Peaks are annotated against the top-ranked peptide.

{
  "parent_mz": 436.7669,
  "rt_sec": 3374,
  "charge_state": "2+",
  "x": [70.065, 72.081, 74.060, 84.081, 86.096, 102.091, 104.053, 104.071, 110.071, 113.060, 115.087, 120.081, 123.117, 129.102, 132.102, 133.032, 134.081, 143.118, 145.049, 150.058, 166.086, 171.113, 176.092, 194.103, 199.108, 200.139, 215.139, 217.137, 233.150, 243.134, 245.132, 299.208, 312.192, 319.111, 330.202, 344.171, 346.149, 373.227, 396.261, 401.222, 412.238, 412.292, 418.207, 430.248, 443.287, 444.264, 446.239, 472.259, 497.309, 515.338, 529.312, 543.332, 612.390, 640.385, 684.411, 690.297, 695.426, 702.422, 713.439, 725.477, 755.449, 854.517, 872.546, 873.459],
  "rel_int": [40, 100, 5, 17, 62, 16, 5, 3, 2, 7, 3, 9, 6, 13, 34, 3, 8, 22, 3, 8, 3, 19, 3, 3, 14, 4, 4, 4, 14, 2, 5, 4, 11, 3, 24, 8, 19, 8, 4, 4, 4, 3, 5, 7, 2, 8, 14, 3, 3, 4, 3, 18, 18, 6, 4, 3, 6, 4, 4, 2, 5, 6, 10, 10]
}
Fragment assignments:
- y1 +L, 132.102
- y2 +T, 233.150
- y3 +P, 330.202
- y4 +L, 443.287
- y6 +KM, 702.422
- b2 +VA, 171.113
- b3 +K, 299.208
- b4 +M, 430.248
- b5 +L, 543.332
- b6 +P, 640.385
- y2-H2O, 215.139
- y3-H2O, 312.192
- y6-H2O, 684.411
- y7-H2O, 755.449
- b4-H2O, 412.238
- a2, 143.118
- a5, 515.338
- a6, 612.390
- int(PT), 199.108
- int(AK), 200.139
- int(ML-CO), 217.137
- int(ML), 245.132
- int(KML), 373.227
- int(AKML), 444.264
- imm(P), 70.065
- imm(V), 72.081
- imm(T), 74.060
- imm(K-NH3), 84.081
- imm(L/I), 86.096
- imm(M), 104.053
Peptide call: VAKMLPTL (almost certain, 99%)
PTMs: none | Chemical formula: C40H73N9O10S | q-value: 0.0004 | Protein match: General transcription factor 3C polypeptide 5 (GTF3C5, Q9Y5Q8) | Location: 36-43 | Organism: Homo sapiens | Neutral mass: 871.519 Da

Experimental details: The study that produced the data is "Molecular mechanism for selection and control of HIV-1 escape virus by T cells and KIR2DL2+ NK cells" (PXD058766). The study's record names Homo sapiens and Human immunodeficiency virus 1. Recorded for this sample: strain: CD4.221-C*12:02; material: B lymphoblastoid cells; treatment: HIV-1 NL4-3 PolV472A infection; genotype: virus Pol V472A mutant; time: 3 days post infection; extract: HLA class I peptides (W6/32 immunoprecipitation); fraction: even fraction pool. No protease digestion was performed before the peptides were measured. The mass spectrometer was Q Exactive HF.